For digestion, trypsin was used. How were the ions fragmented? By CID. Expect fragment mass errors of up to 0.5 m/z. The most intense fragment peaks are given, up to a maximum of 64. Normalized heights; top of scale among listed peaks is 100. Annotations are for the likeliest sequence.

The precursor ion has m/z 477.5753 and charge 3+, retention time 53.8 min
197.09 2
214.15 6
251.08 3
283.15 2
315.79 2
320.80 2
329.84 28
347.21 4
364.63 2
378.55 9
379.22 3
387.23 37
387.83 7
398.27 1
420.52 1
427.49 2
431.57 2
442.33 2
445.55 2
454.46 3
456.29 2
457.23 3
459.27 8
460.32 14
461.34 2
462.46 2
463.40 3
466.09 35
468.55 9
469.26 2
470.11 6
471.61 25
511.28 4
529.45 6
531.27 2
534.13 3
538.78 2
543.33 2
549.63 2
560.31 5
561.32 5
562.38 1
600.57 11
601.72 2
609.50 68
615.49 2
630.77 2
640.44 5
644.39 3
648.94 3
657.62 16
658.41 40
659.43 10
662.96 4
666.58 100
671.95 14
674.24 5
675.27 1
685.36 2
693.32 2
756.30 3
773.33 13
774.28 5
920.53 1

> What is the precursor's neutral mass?
Multiplying (m/z − 1.00728) by 3 gives a neutral mass of 1429.704 Da.

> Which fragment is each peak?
{"214.15": "b(2)", "329.84": "y(6)^2 or b(5)^2", "347.21": "y(3)", "387.23": "y(7)^2 or b(6)^2", "460.32": "y(4)", "461.34": "y(4) isotope", "471.61": "precursor-H2O^3", "511.28": "b(4)", "529.45": "y(9)^2", "600.57": "y(10)-H2O^2", "609.50": "y(10)^2", "658.41": "y(6)", "659.43": "y(6) isotope", "666.58": "y(11)^2", "773.33": "b(6)", "774.28": "b(6) isotope", "920.53": "y(8)"}

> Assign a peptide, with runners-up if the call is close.
VNC[+57.0215]HFDPTISLK
Confidence: 0.99

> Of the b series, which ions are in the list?
b2, b4 and b6.

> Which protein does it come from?
Betaine--homocysteine S-methyltransferase 1 (BHMT, Q93088), residues 215 to 226.